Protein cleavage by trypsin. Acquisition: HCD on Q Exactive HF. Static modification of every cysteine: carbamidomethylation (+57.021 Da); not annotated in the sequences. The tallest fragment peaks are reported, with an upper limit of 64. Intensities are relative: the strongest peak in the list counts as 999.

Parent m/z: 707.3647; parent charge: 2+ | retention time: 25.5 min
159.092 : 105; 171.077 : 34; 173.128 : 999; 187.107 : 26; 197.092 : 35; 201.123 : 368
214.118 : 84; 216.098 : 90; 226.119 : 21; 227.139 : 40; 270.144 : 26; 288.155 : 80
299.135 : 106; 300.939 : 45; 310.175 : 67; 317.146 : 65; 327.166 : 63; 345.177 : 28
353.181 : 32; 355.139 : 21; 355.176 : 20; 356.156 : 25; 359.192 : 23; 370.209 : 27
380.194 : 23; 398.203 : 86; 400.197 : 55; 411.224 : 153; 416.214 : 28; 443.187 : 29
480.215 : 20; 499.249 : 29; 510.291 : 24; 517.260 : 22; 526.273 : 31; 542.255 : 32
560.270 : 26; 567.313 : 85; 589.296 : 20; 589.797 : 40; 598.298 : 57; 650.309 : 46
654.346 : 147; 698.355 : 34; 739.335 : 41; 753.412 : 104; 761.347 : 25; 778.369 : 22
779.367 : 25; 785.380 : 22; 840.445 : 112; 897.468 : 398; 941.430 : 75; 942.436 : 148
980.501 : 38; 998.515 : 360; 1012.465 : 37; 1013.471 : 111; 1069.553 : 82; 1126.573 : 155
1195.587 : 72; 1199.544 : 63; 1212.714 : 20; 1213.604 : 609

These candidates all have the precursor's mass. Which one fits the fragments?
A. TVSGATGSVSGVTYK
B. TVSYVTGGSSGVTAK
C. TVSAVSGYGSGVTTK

Option A. b and y ion matches: 17 for A, 4 for B and 5 for C.

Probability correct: 99%
Annotation: 310.18 (y2+) | 411.22 (y3+) | 510.29 (y4+) | 567.31 (y5+) | 654.35 (y6+) | 753.41 (y7+) | 840.45 (y8+) | 897.47 (y9+) | 998.52 (y10+) | 1069.55 (y11+) | 1126.57 (y12+) | 1213.60 (y13+) | 201.12 (b2+) | 288.16 (b3+) | 345.18 (b4+) | 416.21 (b5+) | 517.26 (b6+) | 980.50 (y10-H2O+) | 526.27 (y11-H2O++) | 1195.59 (y13-H2O+) | 598.30 (y13-H2O++) | 270.14 (b3-H2O+) | 327.17 (b4-H2O+) | 398.20 (b5-H2O+) | 499.25 (b6-H2O+) | 173.13 (a2+) | 698.36 (prec-H2O++) | 187.11 (internal-VS) | 216.10 (internal-SGA) | 317.15 (internal-SGAT)
Looks chimeric with: VNWAYQSNTSNK, 2+, precursor 706.33. Ions: 214.12 (b2+) | 400.20 (b3+) | 650.31 (y6+) | 778.37 (y7+) | 941.43 (y8+) | 1012.47 (y9+)